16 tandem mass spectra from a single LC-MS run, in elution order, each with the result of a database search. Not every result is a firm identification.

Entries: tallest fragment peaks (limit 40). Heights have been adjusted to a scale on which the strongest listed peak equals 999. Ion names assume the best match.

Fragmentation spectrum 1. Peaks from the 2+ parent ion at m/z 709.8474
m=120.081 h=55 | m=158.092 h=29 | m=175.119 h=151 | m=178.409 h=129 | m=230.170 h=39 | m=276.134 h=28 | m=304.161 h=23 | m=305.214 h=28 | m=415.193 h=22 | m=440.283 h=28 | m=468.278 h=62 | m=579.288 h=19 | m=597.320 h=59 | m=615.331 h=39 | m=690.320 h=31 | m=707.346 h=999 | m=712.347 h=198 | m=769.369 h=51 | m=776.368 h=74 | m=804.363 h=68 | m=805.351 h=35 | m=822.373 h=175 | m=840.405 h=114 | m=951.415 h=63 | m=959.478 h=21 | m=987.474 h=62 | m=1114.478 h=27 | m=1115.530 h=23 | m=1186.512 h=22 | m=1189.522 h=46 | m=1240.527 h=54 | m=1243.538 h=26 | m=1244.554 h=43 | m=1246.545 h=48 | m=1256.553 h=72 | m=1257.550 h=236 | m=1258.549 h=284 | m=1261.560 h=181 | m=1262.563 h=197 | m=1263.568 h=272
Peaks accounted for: {"120.081": "Imm-F", "158.092": "y1-NH3", "175.119": "y1", "276.134": "FQ internal", "304.161": "y2", "305.214": "intact tag", "415.193": "y3-NH3", "440.283": "a1", "468.278": "b1", "579.288": "y4", "597.320": "b2", "690.320": "y6-NH3", "707.346": "y6", "712.347": "b3", "769.369": "b4", "804.363": "y7-H2O", "805.351": "y7-NH3", "822.373": "y7", "840.405": "b5", "951.415": "y8", "959.478": "a6", "987.474": "b6", "1115.530": "b7"}
ID: [+304.2071]-YEN[+0.9840]GAFQER
Assignment confidence: firm
Chemical formula: C56[13C]7H92N14[15N]2O21
Theoretical neutral mass: 1417.6798 Da
Observed mass: 1417.680 Da

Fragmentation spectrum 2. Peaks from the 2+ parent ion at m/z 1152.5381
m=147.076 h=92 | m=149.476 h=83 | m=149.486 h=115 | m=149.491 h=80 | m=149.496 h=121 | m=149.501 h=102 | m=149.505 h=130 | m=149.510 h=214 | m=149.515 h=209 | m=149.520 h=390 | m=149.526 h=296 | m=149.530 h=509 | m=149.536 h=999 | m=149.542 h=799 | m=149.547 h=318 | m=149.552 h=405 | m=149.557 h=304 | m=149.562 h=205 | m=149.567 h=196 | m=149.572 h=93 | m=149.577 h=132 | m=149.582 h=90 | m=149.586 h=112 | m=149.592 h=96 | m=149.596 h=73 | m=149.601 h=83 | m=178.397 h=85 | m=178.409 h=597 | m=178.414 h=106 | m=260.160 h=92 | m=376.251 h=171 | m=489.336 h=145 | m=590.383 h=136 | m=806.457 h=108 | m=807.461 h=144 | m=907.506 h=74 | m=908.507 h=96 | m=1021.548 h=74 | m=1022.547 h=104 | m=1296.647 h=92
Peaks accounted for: {"147.076": "y1", "260.160": "y2", "376.251": "b1", "489.336": "b2", "590.383": "b3", "806.457": "b5", "807.461": "b5 isotope", "907.506": "b6", "908.507": "b6 isotope", "1021.548": "b7", "1022.547": "b7 isotope"}
ID: [+304.2071]-ALTSETNGTDSN[+0.9840]GSNSSNIQ as its M+2 isotope
Assignment confidence: tentative
Competing matches: [+304.2071]-ALTSETN[+0.9840]GTDSNGSNSSNIQ as its M+2 isotope, speculative; [+304.2071]-ALTSETNGTDSNGSN[+0.9840]SSNIQ as its M+2 isotope, speculative
Observed mass: 2303.062 Da (M+2 peak)

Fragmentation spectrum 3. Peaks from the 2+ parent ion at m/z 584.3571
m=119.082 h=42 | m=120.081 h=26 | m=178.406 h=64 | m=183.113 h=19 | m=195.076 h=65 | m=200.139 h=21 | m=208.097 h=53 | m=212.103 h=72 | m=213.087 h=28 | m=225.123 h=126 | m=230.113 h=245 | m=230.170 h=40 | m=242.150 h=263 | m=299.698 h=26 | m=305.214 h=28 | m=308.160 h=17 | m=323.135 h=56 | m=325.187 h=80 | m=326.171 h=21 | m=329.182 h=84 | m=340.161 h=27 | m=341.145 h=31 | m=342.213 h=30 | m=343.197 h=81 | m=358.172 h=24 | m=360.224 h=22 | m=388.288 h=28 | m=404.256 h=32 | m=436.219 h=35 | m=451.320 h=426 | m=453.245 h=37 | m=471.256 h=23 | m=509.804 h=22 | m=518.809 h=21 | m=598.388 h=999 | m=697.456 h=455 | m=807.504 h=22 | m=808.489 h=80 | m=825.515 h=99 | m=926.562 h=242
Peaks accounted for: {"120.081": "Imm-F", "212.103": "QT-H2O internal", "225.123": "b2-NH3", "230.113": "QT internal", "242.150": "b2", "305.214": "intact tag", "325.187": "b3-H2O", "326.171": "b3-NH3", "329.182": "TQV internal", "340.161": "QTQ-H2O internal", "343.197": "b3", "358.172": "QTQ internal", "451.320": "y1", "453.245": "b4-H2O", "471.256": "b4", "518.809": "y6-H2O^2+", "598.388": "y2", "697.456": "y3", "807.504": "y4-H2O", "808.489": "y4-NH3", "825.515": "y4", "926.562": "y5"}
ID: LQTQVFK[+304.2071]
Assignment confidence: firm
Chemical formula: C48[13C]7H91N11[15N]2O14
Theoretical neutral mass: 1166.6984 Da
Observed mass: 1166.700 Da

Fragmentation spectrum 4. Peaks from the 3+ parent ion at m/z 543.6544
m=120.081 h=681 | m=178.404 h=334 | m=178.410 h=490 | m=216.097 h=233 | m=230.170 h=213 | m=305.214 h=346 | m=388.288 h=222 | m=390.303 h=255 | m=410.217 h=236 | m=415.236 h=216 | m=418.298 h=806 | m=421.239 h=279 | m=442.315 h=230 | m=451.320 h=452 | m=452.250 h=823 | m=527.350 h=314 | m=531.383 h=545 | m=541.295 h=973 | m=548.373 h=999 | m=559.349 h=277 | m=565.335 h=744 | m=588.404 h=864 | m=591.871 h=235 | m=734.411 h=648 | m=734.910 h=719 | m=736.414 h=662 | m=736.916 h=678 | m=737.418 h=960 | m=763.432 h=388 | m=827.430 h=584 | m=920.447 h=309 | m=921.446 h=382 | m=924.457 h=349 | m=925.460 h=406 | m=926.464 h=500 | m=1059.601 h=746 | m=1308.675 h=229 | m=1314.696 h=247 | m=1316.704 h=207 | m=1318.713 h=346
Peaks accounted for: {"305.214": "intact tag", "390.303": "a1", "418.298": "b1", "421.239": "y5^2+", "451.320": "y1", "531.383": "b2", "548.373": "y2"}
ID: [+304.2071]-ILQEGVDPK[+304.2071] with a sodium ion in place of a proton (+21.982 Da); the site is not settled
Assignment confidence: good
Observed mass: 1627.941 Da

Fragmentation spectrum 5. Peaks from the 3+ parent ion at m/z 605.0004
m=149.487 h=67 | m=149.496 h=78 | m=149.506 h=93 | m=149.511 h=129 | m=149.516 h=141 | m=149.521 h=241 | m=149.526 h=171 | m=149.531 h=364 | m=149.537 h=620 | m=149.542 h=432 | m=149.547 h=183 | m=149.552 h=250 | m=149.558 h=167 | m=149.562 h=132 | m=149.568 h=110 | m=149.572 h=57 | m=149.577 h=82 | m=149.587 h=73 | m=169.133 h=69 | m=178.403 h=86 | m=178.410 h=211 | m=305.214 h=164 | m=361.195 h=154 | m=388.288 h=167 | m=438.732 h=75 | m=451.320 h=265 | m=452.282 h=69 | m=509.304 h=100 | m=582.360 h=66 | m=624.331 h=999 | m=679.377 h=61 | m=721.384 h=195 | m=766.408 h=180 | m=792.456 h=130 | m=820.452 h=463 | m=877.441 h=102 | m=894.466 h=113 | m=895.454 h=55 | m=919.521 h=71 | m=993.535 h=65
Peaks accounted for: {"305.214": "intact tag", "438.732": "y5-H2O^2+", "451.320": "y1", "452.282": "b1", "509.304": "b2", "582.360": "y2", "624.331": "b3", "679.377": "y3", "721.384": "b4", "766.408": "y4", "792.456": "a5", "820.452": "b5", "877.441": "y5-NH3", "894.466": "y5", "919.521": "b6", "993.535": "y6"}
ID: [+304.2071]-FGDPVVQSD[-18.0106]MK[+304.2071]
Assignment confidence: fair
Competing matches: [+304.2071]-FGDPVVQS[-18.0106]DMK[+304.2071], speculative
Too few site-determining ions to place the modification firmly.
Observed mass: 1811.979 Da

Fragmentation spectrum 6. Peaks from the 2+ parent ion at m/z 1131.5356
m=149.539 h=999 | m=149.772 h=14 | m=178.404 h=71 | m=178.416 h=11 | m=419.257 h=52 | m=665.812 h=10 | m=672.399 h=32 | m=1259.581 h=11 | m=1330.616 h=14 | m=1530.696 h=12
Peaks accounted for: {"419.257": "b1", "672.399": "b4", "1259.581": "b10", "1330.616": "b11", "1530.696": "b13"}
ID: [+304.2071]-NPGVGNGDDEAAELMQQVN
Assignment confidence: good
Chemical formula: C86[13C]7H149N25[15N]2O36S
Theoretical neutral mass: 2261.0555 Da
Observed mass: 2261.057 Da
Peptide ends: one end was not made by the enzyme

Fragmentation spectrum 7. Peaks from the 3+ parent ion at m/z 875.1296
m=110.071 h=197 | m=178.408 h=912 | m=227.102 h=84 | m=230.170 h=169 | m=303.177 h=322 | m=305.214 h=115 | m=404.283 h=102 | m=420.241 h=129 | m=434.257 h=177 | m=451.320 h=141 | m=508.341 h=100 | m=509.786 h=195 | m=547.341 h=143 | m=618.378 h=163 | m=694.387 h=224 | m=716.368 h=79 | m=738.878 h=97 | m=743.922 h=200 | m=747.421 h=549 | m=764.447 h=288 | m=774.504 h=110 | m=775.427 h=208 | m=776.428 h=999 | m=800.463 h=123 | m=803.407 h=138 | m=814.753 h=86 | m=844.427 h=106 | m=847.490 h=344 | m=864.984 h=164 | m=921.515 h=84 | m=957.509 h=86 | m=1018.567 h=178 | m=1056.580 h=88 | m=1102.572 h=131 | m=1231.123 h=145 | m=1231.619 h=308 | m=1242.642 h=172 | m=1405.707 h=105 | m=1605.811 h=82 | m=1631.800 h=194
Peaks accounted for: {"305.214": "intact tag", "420.241": "b1", "451.320": "y1", "508.341": "y2", "509.786": "y7^2+", "738.878": "b10^2+", "921.515": "y6", "1018.567": "y7"}
ID: [+304.2071]-DLFEGRPPMEQPPC[+57.0215]GVGK[+304.2071] as its M+1 isotope
Assignment confidence: good
Chemical formula: C103[13C]14H186N26[15N]4O33S2
Theoretical neutral mass: 2621.3591 Da
Observed mass: 2622.367 Da (M+1 peak)

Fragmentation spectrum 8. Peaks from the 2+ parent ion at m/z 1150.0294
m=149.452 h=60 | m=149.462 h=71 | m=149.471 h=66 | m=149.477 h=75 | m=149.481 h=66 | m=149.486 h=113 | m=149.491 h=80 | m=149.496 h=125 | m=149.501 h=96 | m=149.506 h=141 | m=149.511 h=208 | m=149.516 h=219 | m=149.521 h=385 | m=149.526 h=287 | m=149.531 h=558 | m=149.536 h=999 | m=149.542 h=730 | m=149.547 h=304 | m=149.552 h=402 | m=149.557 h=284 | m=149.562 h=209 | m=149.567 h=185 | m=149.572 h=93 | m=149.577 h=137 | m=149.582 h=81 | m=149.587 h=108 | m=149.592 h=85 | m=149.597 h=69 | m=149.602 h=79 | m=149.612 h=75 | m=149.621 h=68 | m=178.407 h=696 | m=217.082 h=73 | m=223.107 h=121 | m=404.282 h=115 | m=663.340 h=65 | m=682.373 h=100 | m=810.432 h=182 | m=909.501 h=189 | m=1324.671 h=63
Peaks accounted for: {"217.082": "y2-H2O", "404.282": "b1", "682.373": "b3", "810.432": "b4", "909.501": "b5", "1324.671": "b9"}
ID: [+304.2071]-VYDQVGTQEFEDVSYES
Assignment confidence: fair
Observed mass: 2298.044 Da

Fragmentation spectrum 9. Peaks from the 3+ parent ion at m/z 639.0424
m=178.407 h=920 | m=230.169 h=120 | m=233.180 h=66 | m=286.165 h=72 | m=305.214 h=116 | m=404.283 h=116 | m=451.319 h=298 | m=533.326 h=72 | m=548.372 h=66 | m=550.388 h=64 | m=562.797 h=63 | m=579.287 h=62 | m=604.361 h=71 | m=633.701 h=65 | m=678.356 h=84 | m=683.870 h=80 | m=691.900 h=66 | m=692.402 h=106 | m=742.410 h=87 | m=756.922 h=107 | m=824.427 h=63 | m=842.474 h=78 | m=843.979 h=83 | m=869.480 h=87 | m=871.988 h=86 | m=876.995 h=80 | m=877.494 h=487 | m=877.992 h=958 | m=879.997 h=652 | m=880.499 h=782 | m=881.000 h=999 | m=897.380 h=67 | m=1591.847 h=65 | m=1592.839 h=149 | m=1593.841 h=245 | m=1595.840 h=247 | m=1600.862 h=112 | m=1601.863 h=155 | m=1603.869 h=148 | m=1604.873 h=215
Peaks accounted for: {"305.214": "intact tag", "404.283": "b1", "451.319": "y1", "533.326": "b2", "550.388": "y2", "604.361": "b3", "691.900": "y9^2+", "692.402": "y9^2+ isotope"}
ID: [+304.2071]-VEAQLQELQVK[+304.2071] and a sodium ion in place of a proton (+21.982 Da), position not fixed by the fragments
Assignment confidence: tentative
Observed mass: 1914.105 Da

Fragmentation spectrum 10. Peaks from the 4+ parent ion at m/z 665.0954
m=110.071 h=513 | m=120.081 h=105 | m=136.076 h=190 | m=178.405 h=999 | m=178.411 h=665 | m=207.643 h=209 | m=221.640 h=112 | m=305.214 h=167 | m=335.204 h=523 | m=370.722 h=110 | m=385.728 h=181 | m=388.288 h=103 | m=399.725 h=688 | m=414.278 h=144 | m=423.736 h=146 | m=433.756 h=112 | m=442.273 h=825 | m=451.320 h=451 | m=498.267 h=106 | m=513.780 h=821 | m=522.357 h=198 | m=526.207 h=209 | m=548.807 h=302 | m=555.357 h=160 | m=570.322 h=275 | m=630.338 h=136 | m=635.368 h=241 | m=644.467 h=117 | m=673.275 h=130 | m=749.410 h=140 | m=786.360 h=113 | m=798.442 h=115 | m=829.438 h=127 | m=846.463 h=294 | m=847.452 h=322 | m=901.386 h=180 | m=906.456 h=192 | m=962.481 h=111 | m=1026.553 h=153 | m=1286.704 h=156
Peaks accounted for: {"110.071": "Imm-H", "120.081": "Imm-F", "221.640": "b1^2+", "305.214": "intact tag", "335.204": "b3^2+", "399.725": "b4^2+", "414.278": "a1", "423.736": "y5^2+", "442.273": "b1", "451.320": "y1", "513.780": "b6^2+", "526.207": "HC[+57.0215]ID internal", "555.357": "b2", "570.322": "b7^2+", "635.368": "y3", "749.410": "y4", "798.442": "b4", "829.438": "y5-NH3", "846.463": "y5", "906.456": "b12^2+", "1026.553": "b6", "1286.704": "b8"}
ID: [+304.2071]-HLNEIDLFHC[+57.0215]IDPND[-18.0106]SK[+304.2071]
Assignment confidence: tentative
Competing matches: [+304.2071]-HLNEIDLFHC[+57.0215]IDPNDS[-18.0106]K[+304.2071], tentative
Too few site-determining ions to place the modification firmly.
Observed mass: 2656.352 Da

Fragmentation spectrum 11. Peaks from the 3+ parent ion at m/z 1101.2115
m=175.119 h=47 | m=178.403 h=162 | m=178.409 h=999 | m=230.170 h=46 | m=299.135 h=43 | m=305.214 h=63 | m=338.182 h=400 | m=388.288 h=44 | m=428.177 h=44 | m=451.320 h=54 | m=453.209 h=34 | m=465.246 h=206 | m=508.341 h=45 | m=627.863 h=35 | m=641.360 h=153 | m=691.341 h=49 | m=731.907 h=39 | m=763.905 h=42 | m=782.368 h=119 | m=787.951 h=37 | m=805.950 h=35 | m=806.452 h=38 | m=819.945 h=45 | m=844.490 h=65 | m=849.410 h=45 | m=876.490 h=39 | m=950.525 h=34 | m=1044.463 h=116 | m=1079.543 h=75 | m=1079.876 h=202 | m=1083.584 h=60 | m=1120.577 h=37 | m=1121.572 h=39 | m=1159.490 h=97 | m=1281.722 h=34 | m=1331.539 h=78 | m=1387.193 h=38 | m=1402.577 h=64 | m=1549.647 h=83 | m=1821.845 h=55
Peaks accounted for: {"175.119": "y1", "305.214": "intact tag", "338.182": "y2", "453.209": "y3", "465.246": "b1", "641.360": "b6^2+", "691.341": "b3", "782.368": "y6", "819.945": "b9^2+", "849.410": "b5", "876.490": "b10^2+", "1044.463": "y8", "1079.543": "parent-CH4SO^3+", "1079.876": "parent-CH4SO^3+ isotope", "1159.490": "y9", "1281.722": "b6", "1331.539": "y11", "1402.577": "y12", "1549.647": "y13"}
ID: [+304.2071]-C[+57.0215]PEGTK[+304.2071]PM[+15.9949]LIFAGDDFDVTEDYR as its M+1 isotope
Assignment confidence: good
Chemical formula: C133[13C]14H224N30[15N]4O47S2
Theoretical neutral mass: 3299.5976 Da
Observed mass: 3300.613 Da (M+1 peak)

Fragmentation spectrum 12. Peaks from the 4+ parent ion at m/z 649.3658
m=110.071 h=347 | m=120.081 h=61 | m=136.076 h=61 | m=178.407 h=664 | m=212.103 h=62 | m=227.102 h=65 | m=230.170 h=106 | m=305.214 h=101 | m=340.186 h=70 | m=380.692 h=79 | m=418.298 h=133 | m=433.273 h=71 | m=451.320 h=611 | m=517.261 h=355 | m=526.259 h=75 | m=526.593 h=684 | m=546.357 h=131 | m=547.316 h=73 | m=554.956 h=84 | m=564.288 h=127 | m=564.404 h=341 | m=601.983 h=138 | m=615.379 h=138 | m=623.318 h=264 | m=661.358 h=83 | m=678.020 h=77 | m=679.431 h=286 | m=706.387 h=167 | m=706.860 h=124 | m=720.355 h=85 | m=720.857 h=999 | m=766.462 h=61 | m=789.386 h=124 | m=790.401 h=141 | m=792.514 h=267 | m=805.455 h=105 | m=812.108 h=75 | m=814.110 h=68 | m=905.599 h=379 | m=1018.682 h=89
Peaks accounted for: {"305.214": "intact tag", "418.298": "b1", "451.320": "y1", "546.357": "b2", "564.404": "y2", "706.387": "b3", "766.462": "y4", "805.455": "b4"}
ID: [+304.2071]-LQC[+57.0215]VPNPELLQTEDSLK[+304.2071] as its M+2 isotope
Assignment confidence: fair
Observed mass: 2593.434 Da (M+2 peak)

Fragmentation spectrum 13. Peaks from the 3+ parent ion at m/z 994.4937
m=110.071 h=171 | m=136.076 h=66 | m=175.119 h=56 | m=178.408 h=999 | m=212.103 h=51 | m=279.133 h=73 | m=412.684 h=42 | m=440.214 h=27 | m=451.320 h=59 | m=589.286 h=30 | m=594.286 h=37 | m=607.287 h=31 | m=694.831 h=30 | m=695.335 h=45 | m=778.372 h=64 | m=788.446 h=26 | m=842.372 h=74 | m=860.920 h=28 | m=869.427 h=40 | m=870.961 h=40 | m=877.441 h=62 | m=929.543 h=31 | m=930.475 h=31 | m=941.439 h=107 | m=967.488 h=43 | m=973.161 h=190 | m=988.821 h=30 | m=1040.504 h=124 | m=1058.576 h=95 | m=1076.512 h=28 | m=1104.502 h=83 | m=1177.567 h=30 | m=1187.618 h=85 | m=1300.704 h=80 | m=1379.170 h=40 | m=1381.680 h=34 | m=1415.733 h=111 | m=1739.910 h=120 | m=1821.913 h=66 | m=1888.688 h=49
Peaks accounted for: {"110.071": "Imm-H", "136.076": "Imm-Y", "175.119": "y1", "440.214": "PNID internal", "594.286": "b2", "695.335": "b3", "778.372": "b4-CH4SO", "788.446": "y6", "842.372": "b4", "877.441": "b5-CH4SO", "930.475": "y16-NH3^2+", "941.439": "b5", "1040.504": "b6-CH4SO", "1058.576": "y9", "1076.512": "a6", "1104.502": "b6", "1177.567": "b7-CH4SO", "1187.618": "y10", "1300.704": "y11", "1415.733": "y12", "1739.910": "y15"}
ID: [+304.2071]-C[+57.0215]ETM[+15.9949]VYHPNIDLEGNVC[+57.0215]LNILR as its M+1 isotope
Assignment confidence: firm
Chemical formula: C121[13C]7H207N33[15N]2O40S3
Theoretical neutral mass: 2979.4577 Da
Observed mass: 2980.459 Da (M+1 peak)

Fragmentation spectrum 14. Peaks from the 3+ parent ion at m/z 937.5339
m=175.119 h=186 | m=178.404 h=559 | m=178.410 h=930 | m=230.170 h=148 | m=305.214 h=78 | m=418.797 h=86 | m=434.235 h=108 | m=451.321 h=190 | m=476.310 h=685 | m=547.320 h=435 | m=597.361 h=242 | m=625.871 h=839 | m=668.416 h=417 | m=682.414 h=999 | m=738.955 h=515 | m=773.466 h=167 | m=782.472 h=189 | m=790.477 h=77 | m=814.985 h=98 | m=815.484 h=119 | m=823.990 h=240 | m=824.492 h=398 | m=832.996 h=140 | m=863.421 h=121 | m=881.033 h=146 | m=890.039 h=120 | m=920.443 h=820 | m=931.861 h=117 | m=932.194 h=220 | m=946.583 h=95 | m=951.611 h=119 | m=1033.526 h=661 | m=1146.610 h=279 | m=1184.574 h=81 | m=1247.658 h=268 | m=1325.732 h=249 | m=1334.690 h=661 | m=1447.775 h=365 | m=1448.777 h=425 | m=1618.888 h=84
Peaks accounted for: {"175.119": "y1", "305.214": "intact tag", "418.797": "b2^2+", "434.235": "y4", "476.310": "b3^2+", "547.320": "y5", "597.361": "b5^2+", "625.871": "b6^2+", "682.414": "b7^2+", "738.955": "b8^2+", "773.466": "b9-H2O^2+", "782.472": "b9^2+", "823.990": "b10-H2O^2+", "824.492": "b10-H2O^2+ isotope", "832.996": "b10^2+", "863.421": "y8", "920.443": "y9", "931.861": "parent-NH3^3+", "932.194": "parent-NH3^3+ isotope", "951.611": "b3", "1033.526": "y10", "1146.610": "y11", "1247.658": "y12", "1334.690": "y13", "1447.775": "y14", "1448.777": "y14 isotope"}
ID: [+304.2071]-K[+304.2071]VDQNGIISTLLGSNDLTSAR
Assignment confidence: firm
Chemical formula: C108[13C]14H210N30[15N]4O40
Theoretical neutral mass: 2809.5795 Da
Observed mass: 2809.580 Da

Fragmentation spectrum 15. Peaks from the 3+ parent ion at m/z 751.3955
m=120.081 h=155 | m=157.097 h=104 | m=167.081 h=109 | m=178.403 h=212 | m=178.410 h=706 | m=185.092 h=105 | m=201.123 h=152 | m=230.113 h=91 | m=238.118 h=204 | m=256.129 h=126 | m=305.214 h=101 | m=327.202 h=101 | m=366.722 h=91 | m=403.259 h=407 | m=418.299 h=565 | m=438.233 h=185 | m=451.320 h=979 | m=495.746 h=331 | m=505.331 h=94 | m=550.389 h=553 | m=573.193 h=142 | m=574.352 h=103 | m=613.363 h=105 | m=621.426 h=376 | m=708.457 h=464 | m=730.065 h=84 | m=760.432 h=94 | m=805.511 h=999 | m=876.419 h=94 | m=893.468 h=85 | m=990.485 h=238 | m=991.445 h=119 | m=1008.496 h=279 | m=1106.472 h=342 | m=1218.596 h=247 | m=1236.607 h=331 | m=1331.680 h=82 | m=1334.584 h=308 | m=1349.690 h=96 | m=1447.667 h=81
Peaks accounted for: {"120.081": "Imm-F", "157.097": "PS-CO internal", "167.081": "PS-H2O internal", "185.092": "PS internal", "238.118": "PSA-H2O internal", "256.129": "PSA internal", "305.214": "intact tag", "403.259": "y5^2+", "418.299": "b1", "451.320": "y1", "505.331": "b2", "550.389": "y2", "574.352": "b3-H3PO4", "621.426": "y3", "708.457": "y4", "805.511": "y5", "876.419": "b5", "893.468": "b6-H3PO4", "991.445": "b6", "1008.496": "b7-H3PO4", "1106.472": "b7", "1236.607": "b9-H3PO4", "1334.584": "b9", "1349.690": "b10-H3PO4", "1447.667": "b10"}
ID: [+304.2071]-LSS[+79.9663]GFDDIDLPSAVK[+304.2071]
Assignment confidence: good
Chemical formula: C85[13C]14H161N18[15N]4O34P
Theoretical neutral mass: 2251.1634 Da
Observed mass: 2251.165 Da

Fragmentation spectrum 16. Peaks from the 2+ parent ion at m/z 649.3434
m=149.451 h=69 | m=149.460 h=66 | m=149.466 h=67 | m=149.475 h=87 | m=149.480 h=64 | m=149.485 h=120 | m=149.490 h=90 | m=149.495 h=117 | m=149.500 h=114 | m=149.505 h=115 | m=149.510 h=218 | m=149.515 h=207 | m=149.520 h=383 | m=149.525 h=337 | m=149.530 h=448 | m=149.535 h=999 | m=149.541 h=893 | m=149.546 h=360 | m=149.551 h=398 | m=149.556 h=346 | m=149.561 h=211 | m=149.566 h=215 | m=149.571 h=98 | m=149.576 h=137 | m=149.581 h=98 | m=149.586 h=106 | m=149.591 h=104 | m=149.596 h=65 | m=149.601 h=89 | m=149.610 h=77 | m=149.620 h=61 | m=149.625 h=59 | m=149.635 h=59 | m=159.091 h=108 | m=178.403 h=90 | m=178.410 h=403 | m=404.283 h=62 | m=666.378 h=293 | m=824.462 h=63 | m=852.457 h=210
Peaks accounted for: none made
ID: no confident match
Observed mass: 1296.672 Da

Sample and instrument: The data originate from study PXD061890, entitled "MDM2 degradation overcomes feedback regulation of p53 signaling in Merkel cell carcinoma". The sample under study is from Homo sapiens. Digested with trypsin. The fragmentation method was HCD, and the measurements were made on Orbitrap Fusion Lumos.